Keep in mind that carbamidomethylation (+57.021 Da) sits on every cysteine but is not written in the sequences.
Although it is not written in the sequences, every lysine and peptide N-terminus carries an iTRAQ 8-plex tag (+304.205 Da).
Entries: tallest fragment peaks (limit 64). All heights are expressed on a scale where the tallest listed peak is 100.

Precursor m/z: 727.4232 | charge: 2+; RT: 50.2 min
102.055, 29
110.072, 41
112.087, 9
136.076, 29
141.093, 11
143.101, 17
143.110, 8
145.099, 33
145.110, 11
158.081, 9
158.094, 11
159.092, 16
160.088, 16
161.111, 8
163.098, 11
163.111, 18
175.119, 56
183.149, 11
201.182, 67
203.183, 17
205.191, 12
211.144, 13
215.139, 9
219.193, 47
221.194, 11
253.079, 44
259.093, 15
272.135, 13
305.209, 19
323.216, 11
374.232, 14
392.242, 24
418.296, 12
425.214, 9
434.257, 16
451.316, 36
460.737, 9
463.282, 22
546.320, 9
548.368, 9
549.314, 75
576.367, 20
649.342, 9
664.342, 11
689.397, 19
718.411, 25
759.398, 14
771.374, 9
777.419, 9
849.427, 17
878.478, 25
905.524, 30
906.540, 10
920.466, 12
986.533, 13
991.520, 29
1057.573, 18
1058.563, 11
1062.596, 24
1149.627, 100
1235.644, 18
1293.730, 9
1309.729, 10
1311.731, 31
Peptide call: SAITLDLFNR (99%)
Modifications: only the fixed ones
Theoretical neutral mass: 1452.8243 Da
Error: +5.2 ppm
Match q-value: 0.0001
Protein's organism: Penaeus vannamei
Termini: one end was not made by the enzyme
Residues the ladder does not order: L7-N9
Peak assignments:
imm R-NH3: 112.087
y1-NH3: 158.094
y1: 175.119
y2-NH3: 272.135
b1: 392.242
b2: 463.282
a3: 548.368
y4: 549.314
b3: 576.367
y5: 664.342
prec-H2O++: 718.411
y6: 777.419
y7: 878.478
b6: 905.524
y9: 1062.596

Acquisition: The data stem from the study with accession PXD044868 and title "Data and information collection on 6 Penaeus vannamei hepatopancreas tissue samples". The sample was sourced from Penaeus vannamei. Sample details: material: hepatopancreas; treatment: white spot syndrome virus infection; time: 12 h post infection. The protein sample was treated with trypsin for digestion. The instrument was Q Exactive HF.